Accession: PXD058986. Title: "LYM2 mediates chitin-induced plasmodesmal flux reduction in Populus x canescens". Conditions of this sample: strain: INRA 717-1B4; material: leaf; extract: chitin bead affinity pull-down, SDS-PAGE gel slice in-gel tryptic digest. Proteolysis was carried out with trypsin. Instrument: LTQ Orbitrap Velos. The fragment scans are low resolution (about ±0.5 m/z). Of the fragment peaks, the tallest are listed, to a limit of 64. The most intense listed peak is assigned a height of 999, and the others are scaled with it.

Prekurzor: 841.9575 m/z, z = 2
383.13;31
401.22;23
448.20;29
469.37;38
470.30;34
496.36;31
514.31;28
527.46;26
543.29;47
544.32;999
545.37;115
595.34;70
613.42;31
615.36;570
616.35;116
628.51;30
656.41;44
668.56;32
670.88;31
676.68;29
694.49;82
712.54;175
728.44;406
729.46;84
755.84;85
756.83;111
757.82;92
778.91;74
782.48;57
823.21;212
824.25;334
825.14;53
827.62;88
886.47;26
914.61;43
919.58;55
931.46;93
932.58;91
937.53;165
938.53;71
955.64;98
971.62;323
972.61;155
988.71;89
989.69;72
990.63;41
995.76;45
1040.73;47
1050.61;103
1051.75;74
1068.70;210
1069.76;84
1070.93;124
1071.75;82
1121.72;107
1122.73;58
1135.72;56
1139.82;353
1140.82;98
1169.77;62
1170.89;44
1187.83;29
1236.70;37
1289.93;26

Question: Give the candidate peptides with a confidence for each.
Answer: EVGDIVVGSVLAPGSQR (0.99)

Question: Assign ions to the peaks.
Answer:
y5: 544.32
y6: 615.36
y7: 728.44
y8: 827.62
y9: 914.61
y10: 971.62
y11: 1070.93
y12: 1169.77
b4: 401.22
b5: 514.31
b6: 613.42
b7: 712.54
b10: 955.64
b11: 1068.70
b12: 1139.82
b13: 1236.70
b4-H2O: 383.13
b5-H2O: 496.36
b6-H2O: 595.34
b7-H2O: 694.49
b10-H2O: 937.53
b11-H2O: 1050.61
b12-H2O: 1121.72
a11: 1040.73
y5 M+1: 545.37
y6 M+1: 616.35
y7 M+1: 729.46
b10-H2O M+1: 938.53
y10 M+1: 972.61
b11-H2O M+1: 1051.75
b11 M+1: 1069.76
y11 M+1: 1071.75
b12-H2O M+1: 1122.73
b12 M+1: 1140.82
y12 M+1: 1170.89

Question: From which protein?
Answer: acetyl-CoA C-acyltransferase (POPTR_001G051900, B9GMG4, Populus trichocarpa), residues 94 to 110; number of other genes with the same peptide: 3.